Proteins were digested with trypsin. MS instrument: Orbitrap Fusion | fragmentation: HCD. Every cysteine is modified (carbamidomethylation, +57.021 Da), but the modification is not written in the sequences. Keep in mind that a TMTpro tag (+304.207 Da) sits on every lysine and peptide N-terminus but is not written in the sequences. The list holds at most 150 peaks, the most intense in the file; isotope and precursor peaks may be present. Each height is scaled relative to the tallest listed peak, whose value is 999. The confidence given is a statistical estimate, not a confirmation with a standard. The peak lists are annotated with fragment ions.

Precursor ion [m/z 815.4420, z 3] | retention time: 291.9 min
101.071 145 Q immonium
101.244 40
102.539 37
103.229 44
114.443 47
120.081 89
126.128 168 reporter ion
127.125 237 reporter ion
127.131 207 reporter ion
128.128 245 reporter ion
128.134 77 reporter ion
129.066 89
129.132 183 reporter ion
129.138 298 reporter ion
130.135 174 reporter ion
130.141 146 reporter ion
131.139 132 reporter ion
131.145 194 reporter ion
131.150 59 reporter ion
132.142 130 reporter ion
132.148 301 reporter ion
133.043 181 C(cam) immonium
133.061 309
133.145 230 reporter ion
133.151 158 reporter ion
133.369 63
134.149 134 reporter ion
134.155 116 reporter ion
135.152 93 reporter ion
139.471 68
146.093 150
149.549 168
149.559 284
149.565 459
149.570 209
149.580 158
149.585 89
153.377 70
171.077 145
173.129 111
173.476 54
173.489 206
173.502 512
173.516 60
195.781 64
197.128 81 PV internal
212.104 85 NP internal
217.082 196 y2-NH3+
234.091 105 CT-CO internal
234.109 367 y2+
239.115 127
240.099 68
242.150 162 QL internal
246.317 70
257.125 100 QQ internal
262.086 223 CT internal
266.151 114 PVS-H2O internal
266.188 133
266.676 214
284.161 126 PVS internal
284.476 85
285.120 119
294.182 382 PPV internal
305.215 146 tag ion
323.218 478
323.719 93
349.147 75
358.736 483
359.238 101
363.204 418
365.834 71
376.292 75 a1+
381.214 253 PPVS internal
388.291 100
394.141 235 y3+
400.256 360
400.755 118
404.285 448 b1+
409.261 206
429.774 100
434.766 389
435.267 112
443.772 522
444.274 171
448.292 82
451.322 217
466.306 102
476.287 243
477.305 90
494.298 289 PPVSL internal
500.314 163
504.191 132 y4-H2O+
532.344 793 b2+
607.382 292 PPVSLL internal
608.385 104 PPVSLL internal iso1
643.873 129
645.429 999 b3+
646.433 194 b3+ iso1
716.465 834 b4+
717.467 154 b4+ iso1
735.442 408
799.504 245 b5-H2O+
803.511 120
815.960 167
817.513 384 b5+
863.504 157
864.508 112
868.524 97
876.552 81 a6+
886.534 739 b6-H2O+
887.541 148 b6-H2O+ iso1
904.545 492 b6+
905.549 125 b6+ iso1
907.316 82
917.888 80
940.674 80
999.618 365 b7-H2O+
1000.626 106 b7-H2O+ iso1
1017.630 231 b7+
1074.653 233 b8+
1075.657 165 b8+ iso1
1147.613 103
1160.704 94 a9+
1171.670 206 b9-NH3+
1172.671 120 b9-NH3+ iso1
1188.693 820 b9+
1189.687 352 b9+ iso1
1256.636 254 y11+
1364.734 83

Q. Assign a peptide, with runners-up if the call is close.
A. VQLATSIGNPPVSLLQQCTN (99%)

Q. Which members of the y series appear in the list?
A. y2, y3 and y11.

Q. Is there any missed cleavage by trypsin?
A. It has none.

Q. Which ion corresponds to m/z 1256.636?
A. What appears at m/z 1256.636 is y11+, namely the last 11 residues (PPVSLLQQCTN), charge 1+.